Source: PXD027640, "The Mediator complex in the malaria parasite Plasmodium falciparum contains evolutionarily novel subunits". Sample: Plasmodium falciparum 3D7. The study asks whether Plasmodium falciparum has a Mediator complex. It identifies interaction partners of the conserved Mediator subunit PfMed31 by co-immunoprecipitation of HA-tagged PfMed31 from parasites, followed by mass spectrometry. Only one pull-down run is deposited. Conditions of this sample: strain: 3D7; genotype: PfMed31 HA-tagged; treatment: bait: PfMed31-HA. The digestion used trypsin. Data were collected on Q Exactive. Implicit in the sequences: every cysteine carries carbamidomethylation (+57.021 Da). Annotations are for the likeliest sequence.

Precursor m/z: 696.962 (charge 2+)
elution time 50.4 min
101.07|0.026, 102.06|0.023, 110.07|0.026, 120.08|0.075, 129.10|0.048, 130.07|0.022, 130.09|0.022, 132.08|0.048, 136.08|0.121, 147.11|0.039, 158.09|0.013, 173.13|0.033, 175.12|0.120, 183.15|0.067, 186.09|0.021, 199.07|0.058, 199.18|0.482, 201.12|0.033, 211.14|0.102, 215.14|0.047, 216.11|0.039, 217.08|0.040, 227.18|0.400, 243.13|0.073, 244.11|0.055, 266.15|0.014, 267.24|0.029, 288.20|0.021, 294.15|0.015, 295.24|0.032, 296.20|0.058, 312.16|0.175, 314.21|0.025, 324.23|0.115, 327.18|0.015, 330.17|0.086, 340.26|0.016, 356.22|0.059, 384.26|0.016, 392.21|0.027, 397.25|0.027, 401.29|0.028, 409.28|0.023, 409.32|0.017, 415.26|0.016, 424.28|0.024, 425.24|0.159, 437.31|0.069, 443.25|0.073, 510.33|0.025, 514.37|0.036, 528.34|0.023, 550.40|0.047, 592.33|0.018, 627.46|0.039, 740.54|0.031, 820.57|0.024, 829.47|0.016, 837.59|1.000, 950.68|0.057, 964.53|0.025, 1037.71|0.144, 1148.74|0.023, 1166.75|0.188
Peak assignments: no assignments
Potential peptides: none found
Precursor neutral mass: 1391.909 Da